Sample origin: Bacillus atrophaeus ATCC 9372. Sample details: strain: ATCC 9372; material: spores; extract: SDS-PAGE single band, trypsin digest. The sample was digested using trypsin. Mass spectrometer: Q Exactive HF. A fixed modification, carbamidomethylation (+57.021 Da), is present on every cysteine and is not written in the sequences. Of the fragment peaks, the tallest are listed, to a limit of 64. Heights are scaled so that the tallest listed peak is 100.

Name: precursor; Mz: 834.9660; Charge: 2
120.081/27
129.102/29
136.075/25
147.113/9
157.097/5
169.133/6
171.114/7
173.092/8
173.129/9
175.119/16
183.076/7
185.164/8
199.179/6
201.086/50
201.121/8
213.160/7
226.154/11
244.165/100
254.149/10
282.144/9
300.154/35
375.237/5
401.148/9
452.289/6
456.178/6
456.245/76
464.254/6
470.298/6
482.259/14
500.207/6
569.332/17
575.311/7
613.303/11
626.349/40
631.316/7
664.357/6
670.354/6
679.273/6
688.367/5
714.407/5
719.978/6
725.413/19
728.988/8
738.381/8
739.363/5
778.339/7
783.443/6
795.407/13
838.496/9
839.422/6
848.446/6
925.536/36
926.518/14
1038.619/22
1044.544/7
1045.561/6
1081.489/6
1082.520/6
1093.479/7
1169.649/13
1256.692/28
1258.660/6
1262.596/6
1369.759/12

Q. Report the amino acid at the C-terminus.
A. Lysine, i.e. K.

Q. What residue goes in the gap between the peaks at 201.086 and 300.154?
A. The spacing of 99.068 matches valine (V), whose residue mass is 99.068.

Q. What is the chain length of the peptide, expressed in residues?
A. It has 16 residues.

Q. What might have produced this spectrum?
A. EAVLSMLSLVGIPDPK [confident, 99%]

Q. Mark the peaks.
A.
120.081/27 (none)
129.102/29 (y1-H2O)
136.075/25 (none)
147.113/9 (y1)
157.097/5 (VG internal)
169.133/6 (none)
171.114/7 (AV internal)
173.092/8 (a2)
173.129/9 (LS-CO internal)
175.119/16 (none)
183.076/7 (b2-H2O)
185.164/8 (VL-CO internal)
199.179/6 (none)
201.086/50 (b2)
201.121/8 (LS internal)
213.160/7 (VL internal)
226.154/11 (y2-H2O)
244.165/100 (y2)
254.149/10 (none)
282.144/9 (b3-H2O)
300.154/35 (b3)
375.237/5 (none)
401.148/9 (none)
452.289/6 (none)
456.178/6 (none)
456.245/76 (y4)
464.254/6 (none)
470.298/6 (none)
482.259/14 (b5-H2O)
500.207/6 (none)
569.332/17 (y5)
575.311/7 (none)
613.303/11 (b6-H2O)
626.349/40 (y6)
631.316/7 (b6)
664.357/6 (none)
670.354/6 (none)
679.273/6 (none)
688.367/5 (none)
714.407/5 (none)
719.978/6 (none)
725.413/19 (y7)
728.988/8 (none)
738.381/8 (none)
739.363/5 (none)
778.339/7 (none)
783.443/6 (none)
795.407/13 (none)
838.496/9 (y8)
839.422/6 (none)
848.446/6 (none)
925.536/36 (y9)
926.518/14 (b9-H2O)
1038.619/22 (y10)
1044.544/7 (none)
1045.561/6 (none)
1081.489/6 (none)
1082.520/6 (none)
1093.479/7 (none)
1169.649/13 (y11)
1256.692/28 (y12)
1258.660/6 (none)
1262.596/6 (none)
1369.759/12 (y13)

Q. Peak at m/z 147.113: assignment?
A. The peak at m/z 147.113 belongs to y1, i.e. the last residue (K), charge 1+.

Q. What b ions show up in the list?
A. b2, b3 and b6.